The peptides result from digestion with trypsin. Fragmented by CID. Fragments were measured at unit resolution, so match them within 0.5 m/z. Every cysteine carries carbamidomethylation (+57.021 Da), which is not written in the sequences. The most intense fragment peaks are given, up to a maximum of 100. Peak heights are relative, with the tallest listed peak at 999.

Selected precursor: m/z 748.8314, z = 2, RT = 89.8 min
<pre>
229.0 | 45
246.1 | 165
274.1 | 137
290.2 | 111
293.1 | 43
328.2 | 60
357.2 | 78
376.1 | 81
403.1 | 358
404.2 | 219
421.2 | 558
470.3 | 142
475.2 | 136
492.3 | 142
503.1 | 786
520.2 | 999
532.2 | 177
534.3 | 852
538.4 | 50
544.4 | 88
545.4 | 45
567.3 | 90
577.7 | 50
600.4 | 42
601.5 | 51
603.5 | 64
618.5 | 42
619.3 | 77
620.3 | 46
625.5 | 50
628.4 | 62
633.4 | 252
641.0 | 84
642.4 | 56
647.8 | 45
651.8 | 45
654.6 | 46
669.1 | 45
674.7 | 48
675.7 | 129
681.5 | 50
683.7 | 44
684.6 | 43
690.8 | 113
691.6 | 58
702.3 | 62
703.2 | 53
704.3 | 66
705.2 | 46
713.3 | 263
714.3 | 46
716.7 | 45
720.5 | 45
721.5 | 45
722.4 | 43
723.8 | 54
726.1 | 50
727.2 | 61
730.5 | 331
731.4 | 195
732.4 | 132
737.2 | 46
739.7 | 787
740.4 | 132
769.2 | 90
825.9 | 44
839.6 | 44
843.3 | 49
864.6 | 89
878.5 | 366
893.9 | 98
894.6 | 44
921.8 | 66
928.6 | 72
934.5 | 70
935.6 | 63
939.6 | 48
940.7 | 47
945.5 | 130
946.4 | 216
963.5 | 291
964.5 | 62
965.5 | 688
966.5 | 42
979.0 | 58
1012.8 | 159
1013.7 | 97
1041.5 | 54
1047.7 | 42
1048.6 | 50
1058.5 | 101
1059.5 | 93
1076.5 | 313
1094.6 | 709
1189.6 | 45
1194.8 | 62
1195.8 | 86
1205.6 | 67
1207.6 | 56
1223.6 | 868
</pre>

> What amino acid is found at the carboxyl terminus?
Arginine, written R.

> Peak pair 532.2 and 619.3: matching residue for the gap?
The interval measures 87.1 and matches serine (S), residue mass 87.0.

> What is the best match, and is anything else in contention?
  CLEESMNVIMDR, firm, 99%

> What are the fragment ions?
246.1 -> a2; 274.1 -> b2; 290.2 -> y2; 403.1 -> b3; 421.2 -> y3; 532.2 -> b4; 534.3 -> y4; 619.3 -> b5; 633.4 -> y5; 739.7 -> precursor-H2O 2+; 878.5 -> y7; 945.5 -> b8-H2O; 946.4 -> b8-NH3; 963.5 -> b8; 964.5 -> b8 M+1; 965.5 -> y8; 966.5 -> y8 M+1; 1058.5 -> b9-H2O; 1076.5 -> b9; 1094.6 -> y9; 1189.6 -> b10-H2O; 1205.6 -> y10-H2O; 1207.6 -> b10; 1223.6 -> y10